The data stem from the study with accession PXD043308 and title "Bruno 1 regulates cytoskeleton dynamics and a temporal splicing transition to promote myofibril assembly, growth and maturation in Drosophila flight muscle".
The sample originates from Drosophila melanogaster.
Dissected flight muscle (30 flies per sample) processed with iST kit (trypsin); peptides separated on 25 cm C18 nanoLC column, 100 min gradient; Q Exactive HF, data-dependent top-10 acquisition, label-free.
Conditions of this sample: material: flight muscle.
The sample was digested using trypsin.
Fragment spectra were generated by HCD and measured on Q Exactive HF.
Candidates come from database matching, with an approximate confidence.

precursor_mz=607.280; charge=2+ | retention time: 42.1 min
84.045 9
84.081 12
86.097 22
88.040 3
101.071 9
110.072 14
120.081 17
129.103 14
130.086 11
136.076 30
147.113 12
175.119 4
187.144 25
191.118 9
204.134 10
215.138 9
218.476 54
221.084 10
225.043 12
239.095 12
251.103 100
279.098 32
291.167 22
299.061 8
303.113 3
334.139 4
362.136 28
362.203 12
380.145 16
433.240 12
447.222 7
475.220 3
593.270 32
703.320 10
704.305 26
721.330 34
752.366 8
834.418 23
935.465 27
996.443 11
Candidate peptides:
* DYTLQC[Carbamidomethyl]AASGK 0.99
PTMs: carbamidomethylation on C6; Molecular formula: C50H80N14O19S; Calculated monoisotopic mass: 1212.5445 Da; Share of listed intensity explained: 76%; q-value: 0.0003; Precursor neutral mass: 1212.545 Da; Order not shown by the fragments: D1-Y2
Marked peaks: 251.10 -> a2; 721.33 -> y7; 279.10 -> b2; 593.27 -> y6; 136.08 -> immonium Y; 362.14 -> b3-H2O; 935.47 -> y9; 704.31 -> y7-NH3; 187.14 -> internal TL-CO; 834.42 -> y8; 86.10 -> immonium L/I; 291.17 -> y3; 380.15 -> b3; 129.10 -> y1-H2O; 433.24 -> y5; 362.20 -> y4; 147.11 -> y1; 84.08 -> immonium K-NH3; 130.09 -> y1-NH3; 204.13 -> y2; 703.32 -> y7-H2O; 84.05 -> immonium Q-NH3; 215.14 -> internal TL; 101.07 -> immonium Q; 303.11 -> internal C[Carbamidomethyl]AA; 475.22 -> b4-H2O; 88.04 -> a1